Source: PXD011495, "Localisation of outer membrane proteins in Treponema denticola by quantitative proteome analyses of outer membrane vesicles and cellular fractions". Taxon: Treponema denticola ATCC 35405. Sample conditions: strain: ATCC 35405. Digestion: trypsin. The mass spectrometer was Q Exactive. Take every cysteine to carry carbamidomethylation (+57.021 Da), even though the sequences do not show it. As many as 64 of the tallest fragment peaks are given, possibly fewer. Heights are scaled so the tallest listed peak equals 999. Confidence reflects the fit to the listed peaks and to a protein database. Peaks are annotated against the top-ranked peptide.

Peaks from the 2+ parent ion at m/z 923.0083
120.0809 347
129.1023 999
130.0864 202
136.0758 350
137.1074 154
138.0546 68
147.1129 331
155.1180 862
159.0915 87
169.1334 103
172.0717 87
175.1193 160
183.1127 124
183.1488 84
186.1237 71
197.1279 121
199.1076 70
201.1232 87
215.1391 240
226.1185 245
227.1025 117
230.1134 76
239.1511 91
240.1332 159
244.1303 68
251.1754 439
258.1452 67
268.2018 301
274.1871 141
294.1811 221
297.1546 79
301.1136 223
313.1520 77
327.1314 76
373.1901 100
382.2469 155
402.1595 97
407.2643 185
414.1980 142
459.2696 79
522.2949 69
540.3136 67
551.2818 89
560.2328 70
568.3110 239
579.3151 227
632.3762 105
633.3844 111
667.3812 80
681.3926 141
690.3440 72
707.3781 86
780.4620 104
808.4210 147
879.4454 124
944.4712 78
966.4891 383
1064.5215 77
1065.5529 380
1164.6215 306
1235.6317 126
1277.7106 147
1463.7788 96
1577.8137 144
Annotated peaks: y1+ = 147.1129 | y2+ = 294.1811 | y3+ = 407.2643 | y4+ = 522.2949 | y5+ = 579.3151 | y6+ = 707.3781 | y7+ = 808.4210 | y8+ = 879.4454 | y9+ = 966.4891 | y10+ = 1065.5529 | y11+ = 1164.6215 | y12+ = 1277.7106 | y14+ = 1463.7788 | y15+ = 1577.8137 | b2+ = 268.2018 | b3+ = 382.2469 | b5+ = 568.3110 | b6+ = 681.3926 | b7+ = 780.4620 | y1-H2O+ = 129.1023 | y1-NH3+ = 130.0864 | y6-NH3+ = 690.3440 | b2-NH3+ = 251.1754 | b5-NH3+ = 551.2818 | a5+ = 540.3136 | NG internal = 172.0717 | TQ internal = 230.1134 | VSA-H2O internal = 240.1332 | VSA internal = 258.1452 | NGE internal = 301.1136 | TQGD internal = 402.1595 | NGEI internal = 414.1980 | immonium F = 120.0809
Peptide matches:
#1 [Delta:H(2)C(2)]-IKNGEIVVSATQGDLFK (leaning)
Neutral mass: 1844.002 Da